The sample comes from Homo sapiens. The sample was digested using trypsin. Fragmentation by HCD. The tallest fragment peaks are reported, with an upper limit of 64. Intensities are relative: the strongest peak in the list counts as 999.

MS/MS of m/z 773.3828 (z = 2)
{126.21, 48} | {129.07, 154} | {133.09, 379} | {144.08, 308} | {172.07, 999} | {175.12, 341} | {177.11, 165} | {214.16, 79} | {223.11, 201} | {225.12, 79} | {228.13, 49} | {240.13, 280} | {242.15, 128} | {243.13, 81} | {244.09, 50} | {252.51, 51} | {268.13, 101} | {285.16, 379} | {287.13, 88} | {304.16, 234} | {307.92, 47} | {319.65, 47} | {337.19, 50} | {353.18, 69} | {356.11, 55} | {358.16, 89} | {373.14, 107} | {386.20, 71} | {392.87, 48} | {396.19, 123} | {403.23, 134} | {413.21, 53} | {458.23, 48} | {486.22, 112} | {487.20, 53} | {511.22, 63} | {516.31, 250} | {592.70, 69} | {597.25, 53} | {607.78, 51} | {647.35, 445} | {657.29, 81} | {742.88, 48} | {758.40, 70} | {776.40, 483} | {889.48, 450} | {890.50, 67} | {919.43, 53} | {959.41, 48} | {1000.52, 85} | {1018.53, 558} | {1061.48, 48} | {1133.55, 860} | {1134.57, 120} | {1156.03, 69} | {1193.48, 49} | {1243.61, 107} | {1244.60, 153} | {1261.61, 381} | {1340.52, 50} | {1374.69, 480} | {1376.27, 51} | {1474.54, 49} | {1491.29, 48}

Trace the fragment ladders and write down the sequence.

With m/z 773.3828 and charge 2+, the precursor has a neutral mass of 1544.751 Da.

y series read C-terminus first; origin at water plus a proton (19.018):
y1 175.12: +156.10 = R
y2 304.16: +129.04 = E
y3 403.23: +99.07 = V
y4 516.31: +113.08 = L/I
y5 647.35: +131.04 = M
y6 776.40: +129.05 = E
y7 889.48: +113.08 = L/I
y8 1018.53: +129.05 = E
y9 1133.55: +115.02 = D
y10 1261.61: +128.06 = Q
y11 1374.69: +113.08 = L/I
Beyond the last y ion, up to the whole peptide (MH+): 171.07 = possibly G + N

b series, N-terminal residue first, counted from a proton (1.007):
b ion 172.07: +171.06 = possibly G + N
b ion 285.16: +113.09 = L/I
b ion 413.21: +128.05 = Q
b ion 657.29: +244.08 = possibly D + E, or M(+15.99) + P

That gives {171.06}LQDELEMLVER; these steps do not settle the rest. L is written for L/I.

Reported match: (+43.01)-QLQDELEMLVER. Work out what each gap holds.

Gap 171.06 -> (+43.01)-Q (171.064)
The whole peptide comes to 1544.750 Da, against 1544.751 measured.

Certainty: confident
Peak annotations: 144.08 a1, 172.07 b1, 175.12 y1, 214.16 internal-LQ-CO, 225.12 internal-EL-H2O, 242.15 internal-LQ, 243.13 internal-EL, 244.09 internal-QD, 268.13 b2-NH3, 285.16 b2, 287.13 y2-NH3, 304.16 y2, 358.16 internal-DEL, 373.14 internal-QDE, 386.20 y3-NH3, 396.19 b3-NH3, 403.23 y3, 413.21 b3, 486.22 internal-LQDE, 487.20 internal-DELE, 511.22 b4-NH3, 516.31 y4, 647.35 y5, 657.29 b5, 776.40 y6, 889.48 y7, 1018.53 y8, 1133.55 y9, 1261.61 y10, 1374.69 y11